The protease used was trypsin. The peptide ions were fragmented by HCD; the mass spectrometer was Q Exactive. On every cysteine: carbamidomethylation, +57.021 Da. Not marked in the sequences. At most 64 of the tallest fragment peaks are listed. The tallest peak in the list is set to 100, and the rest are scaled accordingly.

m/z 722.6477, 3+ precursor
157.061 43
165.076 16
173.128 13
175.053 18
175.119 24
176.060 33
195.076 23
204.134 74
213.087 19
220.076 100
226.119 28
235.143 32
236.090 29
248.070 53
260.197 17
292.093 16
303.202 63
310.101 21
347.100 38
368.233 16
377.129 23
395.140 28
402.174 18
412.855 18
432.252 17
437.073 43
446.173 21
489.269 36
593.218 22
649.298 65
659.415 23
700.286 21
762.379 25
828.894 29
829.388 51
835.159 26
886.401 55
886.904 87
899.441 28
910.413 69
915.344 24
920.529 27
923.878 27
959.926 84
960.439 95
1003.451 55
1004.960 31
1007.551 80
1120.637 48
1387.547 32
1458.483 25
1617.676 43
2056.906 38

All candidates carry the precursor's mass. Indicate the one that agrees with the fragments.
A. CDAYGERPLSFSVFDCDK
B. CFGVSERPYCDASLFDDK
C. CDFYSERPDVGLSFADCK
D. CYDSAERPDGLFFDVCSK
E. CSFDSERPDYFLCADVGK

CSFDSERPDYFLCADVGK, option E.

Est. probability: 99%
Peak labels:
y2	204.134
a2	220.076
b2	248.070
y3	303.202
internal CAD	347.100
b3-18	377.129
b3	395.140
internal CADV	446.173
y5	489.269
y6	649.298
y7	762.379
y14^2	828.894
y15^2	886.401
y15^2 isotope	886.904
y16^2	959.926
y17^2	1003.451